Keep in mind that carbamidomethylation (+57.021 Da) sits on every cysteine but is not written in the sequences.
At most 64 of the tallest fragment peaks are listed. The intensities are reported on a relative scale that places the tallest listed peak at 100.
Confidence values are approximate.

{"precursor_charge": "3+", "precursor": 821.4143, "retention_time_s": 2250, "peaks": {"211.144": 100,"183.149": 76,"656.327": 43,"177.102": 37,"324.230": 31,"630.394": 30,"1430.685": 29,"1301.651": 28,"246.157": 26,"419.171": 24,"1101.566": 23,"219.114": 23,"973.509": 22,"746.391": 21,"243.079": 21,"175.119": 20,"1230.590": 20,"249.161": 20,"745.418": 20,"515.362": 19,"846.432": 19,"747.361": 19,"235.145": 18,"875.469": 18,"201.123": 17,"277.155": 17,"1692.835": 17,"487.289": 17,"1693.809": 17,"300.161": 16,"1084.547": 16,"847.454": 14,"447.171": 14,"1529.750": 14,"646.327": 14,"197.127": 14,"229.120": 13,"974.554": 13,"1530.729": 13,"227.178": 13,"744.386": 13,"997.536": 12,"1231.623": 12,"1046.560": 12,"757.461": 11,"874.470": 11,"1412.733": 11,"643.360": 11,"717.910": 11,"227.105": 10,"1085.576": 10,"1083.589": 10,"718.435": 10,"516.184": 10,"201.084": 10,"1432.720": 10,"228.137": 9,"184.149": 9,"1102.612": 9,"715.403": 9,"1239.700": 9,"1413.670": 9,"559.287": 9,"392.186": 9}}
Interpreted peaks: 243.079 = b(2)+; 324.230 = PLI internal; 419.171 = a(4)+; 447.171 = b(4)+; 487.289 = PLIY internal; 515.362 = y(4)+; 630.394 = y(5)+; 715.403 = PLIYVE internal; 745.418 = y(6)+; 874.470 = y(7)+; 1083.589 = y(9)-H2O+; 1084.547 = y(9)-NH3+; 1101.566 = y(19)-H2O++; 1301.651 = y(11)+; 1413.670 = y(12)-NH3+; 1430.685 = y(12)+; 1692.835 = y(14)+
Ranked matches:
1. (pyro)-QMGFPLIYVEAEQVEDDRVLK [0.90]
Elemental formula: C111H172N26O35S
Theoretical neutral mass: 2461.2199 Da
Organism: Mus musculus
Precursor neutral mass: 2461.221 Da
Order taken from the database: Q1-M2, G3-F4, P5-I7, Y8-V9, A11-V14, R18-K21

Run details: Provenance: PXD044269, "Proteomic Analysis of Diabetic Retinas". The origin of the sample is Mus musculus. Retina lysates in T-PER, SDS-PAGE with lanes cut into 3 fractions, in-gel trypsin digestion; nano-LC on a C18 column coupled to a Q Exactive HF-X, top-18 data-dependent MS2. Experimental condition: strain: C57BL/6J; material: retina; extract: global proteome (no glycan enrichment). The proteins were cleaved with trypsin. Fragmented by HCD.